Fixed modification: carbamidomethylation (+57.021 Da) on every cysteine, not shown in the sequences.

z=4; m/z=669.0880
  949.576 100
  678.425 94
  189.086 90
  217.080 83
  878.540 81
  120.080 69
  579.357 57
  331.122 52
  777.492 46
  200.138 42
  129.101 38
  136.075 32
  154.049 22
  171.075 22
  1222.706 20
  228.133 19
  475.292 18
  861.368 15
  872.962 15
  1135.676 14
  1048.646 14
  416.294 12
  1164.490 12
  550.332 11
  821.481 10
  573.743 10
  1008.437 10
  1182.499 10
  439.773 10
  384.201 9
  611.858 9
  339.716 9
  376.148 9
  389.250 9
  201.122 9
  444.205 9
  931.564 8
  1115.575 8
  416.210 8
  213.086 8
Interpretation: SENLGQGDKPDYFSSVATVVYLRK - secure, 99%
Modifications: none; Monoisotopic mass: 2672.3446 Da; Mass error: -8.1 ppm; Bond coverage: 13 of 23; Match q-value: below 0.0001; Source protein: Replication protein A 70 kDa DNA-binding subunit (RPA1, P27694); Taxon: Homo sapiens; Observed mass: 2672.323 Da
Fragment annotation: 416.294 y3, 579.357 y4, 678.425 y5, 339.716 y5++, 777.492 y6, 389.250 y6++, 878.540 y7, 439.773 y7++, 949.576 y8, 475.292 y8++, 1048.646 y9, 1135.676 y10, 1222.706 y11, 611.858 y11++, 872.962 y15++, 1115.575 y20++, 217.080 b2, 331.122 b3, 444.205 b4, 129.101 y1-H2O, 200.138 y3-NH3++, 931.564 y8-H2O, 189.086 a2, 416.210 a4, 201.122 int(TV), 213.086 int(PD), 228.133 int(NL), 376.148 int(PDY), 120.080 imm(F), 136.075 imm(Y)

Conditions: The biological source of the sample is Homo sapiens. Digestion of the proteins employed trypsin. Fragmentation by HCD.